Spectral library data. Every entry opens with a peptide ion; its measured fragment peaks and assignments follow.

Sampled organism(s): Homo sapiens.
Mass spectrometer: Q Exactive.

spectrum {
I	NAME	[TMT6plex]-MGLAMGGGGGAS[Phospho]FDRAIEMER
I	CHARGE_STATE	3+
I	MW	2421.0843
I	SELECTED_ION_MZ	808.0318
102.055 <15%> = imm(E), 104.053 <15%> = imm(M), 110.071 <8%>, 112.087 <15%> = imm(R-NH3), 113.072 <4%>,
115.087 <8%>, 116.071 <13%>, 120.081 <13%> = imm(F), 136.076 <8%>, 138.055 <6%>,
141.102 <5%>, 155.082 <5%>, 157.109 <6%> = y1-H2O, 158.093 <13%> = y1-NH3, 167.082 <5%>,
169.097 <4%>, 171.113 <4%> = int. GL, 172.072 <5%> = int. GGG, 173.150 <6%>, 175.119 <100%> = y1,
176.160 <6%>, 186.153 <6%>, 188.160 <5%>, 197.128 <4%>, 199.181 <4%>,
201.123 <4%>, 226.119 <6%>, 229.167 <4%>, 230.170 <81%> = whole tag, 241.082 <5%>,
242.150 <5%> = int. GLA, 243.134 <4%> = int. IE, 248.181 <12%>, 261.090 <4%> = int. EM, 269.124 <8%>,
287.135 <5%> = y2-NH3, 304.162 <7%> = y2, 333.216 <16%> = a1, 361.211 <20%> = b1, 376.276 <48%>,
418.176 <5%> = y3-NH3, 418.232 <24%> = b2, 435.202 <28%> = y3, 452.737 <13%> = y7++, 473.329 <8%>,
489.360 <21%>, 503.321 <14%> = a3, 531.317 <29%> = b3, 564.244 <12%> = y4, 574.357 <4%> = a4,
602.354 <55%> = b4, 602.440 <10%>, 677.329 <8%> = y5, 733.395 <12%> = b5, 748.366 <17%> = y6,
775.376 <21%> = parent-H3PO4+++, 790.416 <6%> = b6, 847.435 <5%> = b7, 887.442 <7%> = y7-NH3, 904.463 <7%> = b8,
961.478 <4%> = b9, 1018.498 <5%> = b10, 1085.505 <4%>, 1420.659 <4%> = b14-H3PO4
}
Certainty: 99%